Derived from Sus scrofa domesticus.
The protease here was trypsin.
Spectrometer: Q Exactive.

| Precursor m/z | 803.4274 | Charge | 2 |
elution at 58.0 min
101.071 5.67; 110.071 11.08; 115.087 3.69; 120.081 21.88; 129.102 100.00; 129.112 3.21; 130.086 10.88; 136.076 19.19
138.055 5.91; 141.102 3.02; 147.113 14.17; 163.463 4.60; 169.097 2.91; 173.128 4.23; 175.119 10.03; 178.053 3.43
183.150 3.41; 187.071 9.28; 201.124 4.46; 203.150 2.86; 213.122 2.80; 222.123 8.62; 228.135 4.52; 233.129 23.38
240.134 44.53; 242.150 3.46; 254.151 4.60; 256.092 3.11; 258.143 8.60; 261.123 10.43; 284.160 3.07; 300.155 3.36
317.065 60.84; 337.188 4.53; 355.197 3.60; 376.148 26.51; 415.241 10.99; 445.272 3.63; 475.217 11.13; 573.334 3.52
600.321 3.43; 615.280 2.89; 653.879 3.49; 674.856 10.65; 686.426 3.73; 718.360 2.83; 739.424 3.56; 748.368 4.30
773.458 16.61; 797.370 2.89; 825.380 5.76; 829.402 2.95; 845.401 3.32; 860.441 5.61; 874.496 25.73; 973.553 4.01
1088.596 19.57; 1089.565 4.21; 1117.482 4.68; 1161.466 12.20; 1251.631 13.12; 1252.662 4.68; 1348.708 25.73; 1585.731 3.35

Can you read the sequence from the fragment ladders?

Precursor: m/z 803.4274; charge: 2+; neutral mass: 1604.840 Da.

y series (read from the C-terminus; start 19.018, water plus a proton):
y1 147.113: +128.095 = K
y 445.272: +298.159 = an unresolved gap
y 573.334: +128.062 = Q
y 686.426: +113.092 = L/I
y 773.458: +87.032 = S
y 874.496: +101.038 = T
y 973.553: +99.057 = V
y 1088.596: +115.043 = D
y 1348.708: +260.112 = a gap (could be L/I + M(+15.99), or P + Y, in either order)
Between the last y ion and the whole peptide (MH+): 257.14 = a gap (could be E + K, or R + T, in either order)

b-ion series, N-terminus onward, starting at 1.007 (a proton):
b2 258.143: +257.136 = a gap (could be A + W, or E + K, or R + T, in either order)
b3 355.197: +97.054 = P

Across the two ladders, b 355.197 to the complement of y 1088.596: 163.06 = Y

Result: [257.136]PYDVTSLQ[298.159]K, incomplete where a mass is shown. Leu and Ile weigh the same, so both are written L.

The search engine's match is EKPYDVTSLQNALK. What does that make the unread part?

EK weighs 257.138, for the gap of 257.136.
NAL weighs 298.164, for the gap of 298.159.
Calculated mass 1604.841 Da; observed 1604.840 Da.

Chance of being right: 0.99
Assigned peaks: 101.07 imm Q, 129.10 y1-18, 130.09 y1-17, 136.08 imm Y, 147.11 y1, 240.13 b2-18, 258.14 b2, 337.19 b3-18, 355.20 b3, 376.15 int(PYD), 445.27 y4, 475.22 int(PYDV), 573.33 y5, 615.28 b5-18, 674.86 y12^2+, 686.43 y6, 773.46 y7, 874.50 y8, 973.55 y9, 1088.60 y10, 1348.71 y12